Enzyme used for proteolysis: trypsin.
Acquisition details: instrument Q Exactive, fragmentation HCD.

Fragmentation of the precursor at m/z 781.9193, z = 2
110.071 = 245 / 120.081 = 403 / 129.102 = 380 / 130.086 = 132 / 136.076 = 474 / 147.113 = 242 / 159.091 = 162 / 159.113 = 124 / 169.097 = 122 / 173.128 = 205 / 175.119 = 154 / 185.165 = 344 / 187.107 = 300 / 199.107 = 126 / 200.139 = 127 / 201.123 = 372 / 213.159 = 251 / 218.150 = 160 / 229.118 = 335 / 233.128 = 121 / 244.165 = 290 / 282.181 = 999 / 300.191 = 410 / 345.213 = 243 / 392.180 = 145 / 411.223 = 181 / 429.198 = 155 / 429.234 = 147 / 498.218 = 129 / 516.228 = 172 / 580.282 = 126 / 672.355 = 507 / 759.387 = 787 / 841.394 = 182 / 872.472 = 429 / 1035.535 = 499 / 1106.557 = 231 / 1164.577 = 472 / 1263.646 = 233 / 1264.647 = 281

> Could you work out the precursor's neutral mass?
In daltons, 1561.824, from (m/z − 1.00728) × 2.

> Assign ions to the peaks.
282.18 b3-H2O+
759.39 y7+
672.36 y6+
1035.54 y9+
136.08 imm Y
1164.58 y10+
872.47 y8+
300.19 b3+
129.10 y1-H2O+
201.12 SI internal
185.17 IV-CO internal
229.12 VE internal
187.11 b2+
244.17 y2+
1264.65 y11+ isotope
213.16 IV internal
345.21 y3+
147.11 y1+
1263.65 y11+
173.13 SI-CO internal
429.20 PTET internal
429.23 SIVE internal
392.18 VEY internal
130.09 y1-NH3+
199.11 PT internal
159.11 a2+
169.10 b2-H2O+

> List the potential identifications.
VSIVEYISPTETPK - high